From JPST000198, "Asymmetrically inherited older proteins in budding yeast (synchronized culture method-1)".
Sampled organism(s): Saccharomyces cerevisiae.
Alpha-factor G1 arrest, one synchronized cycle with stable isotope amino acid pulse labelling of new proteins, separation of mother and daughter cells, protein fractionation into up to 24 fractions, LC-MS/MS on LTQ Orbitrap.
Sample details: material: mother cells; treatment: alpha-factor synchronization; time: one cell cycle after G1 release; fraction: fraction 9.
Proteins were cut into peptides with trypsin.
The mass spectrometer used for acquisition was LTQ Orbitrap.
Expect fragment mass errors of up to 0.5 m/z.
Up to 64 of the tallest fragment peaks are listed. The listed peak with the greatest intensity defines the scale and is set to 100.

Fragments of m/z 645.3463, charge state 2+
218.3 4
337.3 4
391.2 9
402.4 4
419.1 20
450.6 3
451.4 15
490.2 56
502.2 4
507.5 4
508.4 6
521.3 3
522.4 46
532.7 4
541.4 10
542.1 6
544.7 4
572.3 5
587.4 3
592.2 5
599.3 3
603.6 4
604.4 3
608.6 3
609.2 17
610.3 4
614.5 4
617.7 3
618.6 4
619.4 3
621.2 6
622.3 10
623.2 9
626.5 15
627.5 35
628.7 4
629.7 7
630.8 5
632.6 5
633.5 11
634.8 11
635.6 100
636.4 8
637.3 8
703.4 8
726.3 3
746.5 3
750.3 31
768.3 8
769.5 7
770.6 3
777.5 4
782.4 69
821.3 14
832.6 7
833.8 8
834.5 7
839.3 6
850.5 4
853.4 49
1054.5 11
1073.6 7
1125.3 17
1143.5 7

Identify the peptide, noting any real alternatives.
ESGYAFIANLAK[Label:13C(6)] (0.99)

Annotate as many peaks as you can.
y3 337.3
b4-H2O 419.1
y4 451.4
b5-H2O 490.2
b5 508.4
y5 522.4
y6 635.6
b6-H2O 637.3
b7-H2O 750.3
b7 768.3
y7 782.4
b8-H2O 821.3
b8 839.3
y8 853.4
y10 1073.6